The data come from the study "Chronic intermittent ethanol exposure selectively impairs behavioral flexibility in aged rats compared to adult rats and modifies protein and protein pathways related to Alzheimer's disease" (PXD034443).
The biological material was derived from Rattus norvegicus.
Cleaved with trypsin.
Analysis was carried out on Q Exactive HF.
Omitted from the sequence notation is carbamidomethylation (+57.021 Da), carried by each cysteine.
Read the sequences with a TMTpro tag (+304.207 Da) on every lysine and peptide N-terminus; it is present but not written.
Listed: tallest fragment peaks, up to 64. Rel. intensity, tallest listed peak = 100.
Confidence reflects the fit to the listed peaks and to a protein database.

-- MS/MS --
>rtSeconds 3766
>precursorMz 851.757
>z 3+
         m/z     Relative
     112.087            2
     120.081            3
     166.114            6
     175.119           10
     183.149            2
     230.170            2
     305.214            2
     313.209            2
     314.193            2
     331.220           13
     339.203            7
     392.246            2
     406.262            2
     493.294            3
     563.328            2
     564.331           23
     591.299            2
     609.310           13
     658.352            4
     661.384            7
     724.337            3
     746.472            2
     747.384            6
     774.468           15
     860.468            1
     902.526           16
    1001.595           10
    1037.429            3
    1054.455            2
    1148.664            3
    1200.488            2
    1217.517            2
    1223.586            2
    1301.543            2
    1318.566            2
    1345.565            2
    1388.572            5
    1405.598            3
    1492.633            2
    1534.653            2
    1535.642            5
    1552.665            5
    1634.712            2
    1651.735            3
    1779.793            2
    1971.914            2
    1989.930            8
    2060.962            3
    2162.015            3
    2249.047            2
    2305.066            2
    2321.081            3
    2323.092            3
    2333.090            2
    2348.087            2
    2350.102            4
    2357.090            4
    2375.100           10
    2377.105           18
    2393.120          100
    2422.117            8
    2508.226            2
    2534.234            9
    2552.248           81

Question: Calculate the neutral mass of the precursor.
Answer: 2552.249 Da, from (m/z − 1.00728) × 3.

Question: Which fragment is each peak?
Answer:
175.119: y1
331.220: y2
166.114: y2^2+
609.310: y4
724.337: y5
1054.455: y8
1217.517: y9
1318.566: y10
1405.598: y11
1552.665: y12
1651.735: y13
1779.793: y14
1989.930: y16
2060.962: y17
2162.015: y18
392.246: b1
493.294: b2
564.331: b3
661.384: b4
774.468: b5
902.526: b6
1001.595: b7
1148.664: b8
313.209: y2-H2O
314.193: y2-NH3
591.299: y4-H2O
1037.429: y8-NH3
1200.488: y9-NH3
1301.543: y10-NH3
1388.572: y11-NH3
1534.653: y12-H2O
1535.642: y12-NH3
1634.712: y13-NH3
1971.914: y16-H2O
746.472: a5
339.203: int(PIQ)
112.087: imm. R-NH3
120.081: imm. F
305.214: intact tag

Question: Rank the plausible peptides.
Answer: STAPIQVFSTYSNEDYDRR (confident, 99%)

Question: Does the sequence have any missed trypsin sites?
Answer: Yes; the enzyme missed 1, after R18.

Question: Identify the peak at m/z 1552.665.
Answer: The peak at m/z 1552.665 is y12: the last 12 residues (FSTYSNEDYDRR), charge 1+.

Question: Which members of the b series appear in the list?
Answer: b1, b2, b3, b4, b5, b6, b7 and b8.